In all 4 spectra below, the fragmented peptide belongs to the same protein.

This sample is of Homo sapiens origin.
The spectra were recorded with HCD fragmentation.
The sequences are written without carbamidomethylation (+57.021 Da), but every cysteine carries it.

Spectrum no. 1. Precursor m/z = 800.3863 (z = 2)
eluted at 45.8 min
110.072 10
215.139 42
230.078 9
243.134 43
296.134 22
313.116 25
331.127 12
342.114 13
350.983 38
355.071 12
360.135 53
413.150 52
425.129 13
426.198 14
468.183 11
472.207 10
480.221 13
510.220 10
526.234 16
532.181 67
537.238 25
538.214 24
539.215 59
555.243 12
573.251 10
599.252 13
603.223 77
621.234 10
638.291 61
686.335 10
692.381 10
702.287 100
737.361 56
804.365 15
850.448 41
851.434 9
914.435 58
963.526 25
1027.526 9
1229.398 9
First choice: LENDTLLVVAGDHGM[Oxidation], 0.99
Interpreted peaks:
ion	m/z
y3	360.135
y5	532.181
y6	603.223
y7	702.287
y9	914.435
y10	1027.526
b2	243.134
b4	472.207
b5	573.251
b6	686.335
y3-CH4SO	296.134
y5-CH4SO	468.183
y7-CH4SO	638.291
y8-CH4SO	737.361
y9-CH4SO	850.448
y10-CH4SO	963.526
b5-H2O	555.243
a2	215.139
internal-ND	230.078
internal-NDT-H2O	313.116
internal-NDT	331.127
immonium H	110.072

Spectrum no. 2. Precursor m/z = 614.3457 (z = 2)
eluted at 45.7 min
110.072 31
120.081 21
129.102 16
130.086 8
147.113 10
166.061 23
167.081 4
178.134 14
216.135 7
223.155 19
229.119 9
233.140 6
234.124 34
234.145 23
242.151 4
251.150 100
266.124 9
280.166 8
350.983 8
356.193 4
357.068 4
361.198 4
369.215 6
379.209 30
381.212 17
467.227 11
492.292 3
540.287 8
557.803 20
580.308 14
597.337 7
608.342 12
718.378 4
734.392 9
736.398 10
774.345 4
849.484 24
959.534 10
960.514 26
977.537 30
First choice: LHQLQNLFSK, 0.99
Interpreted peaks:
ion	m/z
y1	147.113
y2	234.145
y3	381.212
y5	608.342
y6	736.398
y7	849.484
y8	977.537
y9²⁺	557.803
b2	251.150
b3	379.209
b4	492.292
b6	734.392
y1-H2O	129.102
y1-NH3	130.086
y2-H2O	216.135
y6-H2O	718.378
y8-H2O	959.534
y8-NH3	960.514
b2-H2O	233.140
b3-H2O	361.198
a2	223.155
internal-QL	242.151
internal-HQ	266.124
internal-LQN	356.193
immonium H	110.072
immonium F	120.081

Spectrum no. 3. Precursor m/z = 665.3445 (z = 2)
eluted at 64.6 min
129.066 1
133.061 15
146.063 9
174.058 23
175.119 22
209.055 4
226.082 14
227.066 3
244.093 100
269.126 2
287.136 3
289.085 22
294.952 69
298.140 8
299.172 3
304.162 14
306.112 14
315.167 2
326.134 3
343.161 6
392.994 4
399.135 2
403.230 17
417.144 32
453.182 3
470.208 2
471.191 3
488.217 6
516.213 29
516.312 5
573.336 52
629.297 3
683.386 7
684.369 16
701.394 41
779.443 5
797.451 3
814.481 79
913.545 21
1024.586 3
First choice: [Acetyl]-MDQVIQGLVER, 0.99
Interpreted peaks:
ion	m/z
y1	175.119
y2	304.162
y3	403.230
y4	516.312
y5	573.336
y6	701.394
y7	814.481
y8	913.545
b1	174.058
b2	289.085
b3	417.144
b4	516.213
b5	629.297
y2-NH3	287.136
y6-H2O	683.386
y6-NH3	684.369
y7-NH3	797.451
y9-NH3	1024.586
b3-H2O	399.135
a1	146.063
a4	488.217
internal-DQ	244.093
internal-IQG	299.172
internal-DQV	343.161

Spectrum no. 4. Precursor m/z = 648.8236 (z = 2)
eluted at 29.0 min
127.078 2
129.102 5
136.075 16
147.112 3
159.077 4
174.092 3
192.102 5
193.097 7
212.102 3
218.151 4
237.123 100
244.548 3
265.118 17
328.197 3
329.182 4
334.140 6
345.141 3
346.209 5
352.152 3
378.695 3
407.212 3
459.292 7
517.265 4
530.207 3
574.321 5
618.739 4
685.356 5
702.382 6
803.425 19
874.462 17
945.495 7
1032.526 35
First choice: TYSAATQDLQAK, 0.99
Interpreted peaks:
ion	m/z
y1	147.112
y2	218.151
y3	346.209
y4	459.292
y5	574.321
y6	702.382
y7	803.425
y8	874.462
y9	945.495
y10	1032.526
b2	265.118
b3	352.152
y1-H2O	129.102
y3-H2O	328.197
y3-NH3	329.182
y6-NH3	685.356
b3-H2O	334.140
a2	237.123
internal-SA	159.077
internal-TQD	345.141
immonium Y	136.075

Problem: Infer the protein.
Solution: GPI ethanolamine phosphate transferase 3, catalytic subunit (PIGO, Q8TEQ8).

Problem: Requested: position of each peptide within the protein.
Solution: MDQVIQGLVER (255-265), LENDTLLVVAGDHGM (266-280), TYSAATQDLQAK (380-391), LHQLQNLFSK (393-402).

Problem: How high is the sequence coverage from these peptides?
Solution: 48 of 1089 amino acid residues (4%).